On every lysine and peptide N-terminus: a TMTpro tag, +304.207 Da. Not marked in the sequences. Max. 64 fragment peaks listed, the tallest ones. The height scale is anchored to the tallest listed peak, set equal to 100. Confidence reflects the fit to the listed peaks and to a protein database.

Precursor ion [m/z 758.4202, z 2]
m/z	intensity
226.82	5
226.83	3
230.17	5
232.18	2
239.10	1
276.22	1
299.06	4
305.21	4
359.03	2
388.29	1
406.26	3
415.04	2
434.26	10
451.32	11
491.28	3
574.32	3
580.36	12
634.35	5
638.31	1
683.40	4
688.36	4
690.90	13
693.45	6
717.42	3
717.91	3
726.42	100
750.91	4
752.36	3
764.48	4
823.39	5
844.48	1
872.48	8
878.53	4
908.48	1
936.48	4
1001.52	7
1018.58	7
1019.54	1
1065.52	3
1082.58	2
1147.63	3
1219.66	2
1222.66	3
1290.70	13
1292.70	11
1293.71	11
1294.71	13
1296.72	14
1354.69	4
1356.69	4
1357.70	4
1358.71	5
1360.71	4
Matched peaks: 451.32: y1; 580.36: y2; 693.45: y3; 764.48: y4; 878.53: y5; 1082.58: y7; 434.26: b1; 491.28: b2; 638.31: b3; 752.36: b4; 823.39: b5; 936.48: b6; 1065.52: b7; 1018.58: y7-CH4SO; 574.32: b3-CH4SO; 688.36: b4-CH4SO; 872.48: b6-CH4SO; 1001.52: b7-CH4SO; 406.26: a1; 908.48: a6; 726.42: prec-CH4SO(2+); 305.21: cleaved tag
Likeliest peptide: EGM[+15.9949]NAIEK, probability 99%
Elemental formula: C52[13C]14H112N12[15N]4O21S
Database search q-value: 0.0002
Protein: DNA-directed RNA polymerase subunit beta' (rpoC, Q6MJ10)
Protein's organism: Bdellovibrio bacteriovorus
Precursor neutral mass: 1514.826 Da
Residues whose order the peaks leave open: none

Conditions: Sample source (organism): Bdellovibrio bacteriovorus HD100. Conditions of this sample: strain: HD100 and K-12 MG1655; material: cell pellet; genotype: wild type; medium: Ca/HEPES buffer. Peptides were generated by digestion with trypsin. Measured on Orbitrap Fusion Lumos.